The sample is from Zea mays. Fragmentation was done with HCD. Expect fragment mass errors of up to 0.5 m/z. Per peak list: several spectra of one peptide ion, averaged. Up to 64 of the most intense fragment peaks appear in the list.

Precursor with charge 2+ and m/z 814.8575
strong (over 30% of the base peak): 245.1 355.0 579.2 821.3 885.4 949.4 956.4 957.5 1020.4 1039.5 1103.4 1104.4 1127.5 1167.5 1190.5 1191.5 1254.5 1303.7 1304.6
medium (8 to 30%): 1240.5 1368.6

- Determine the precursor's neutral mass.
  Result 1627.700 Da; calc: (m/z − 1.00728) × 2.

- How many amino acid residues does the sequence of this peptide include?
  It contains 13 residues.

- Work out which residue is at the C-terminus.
  Arginine (R)

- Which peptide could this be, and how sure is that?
  #1 NM(+15.99)LSM(+15.99)AQEIEQM(+15.99)R [0.99]

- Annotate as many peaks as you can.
  y4 at 579.2, y6 at 821.3, y7 at 949.4, y8 at 1020.4, y9 at 1167.5, y10 at 1254.5, b2-NH3 at 245.1

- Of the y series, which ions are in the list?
  y4, y6, y7, y8, y9 and y10.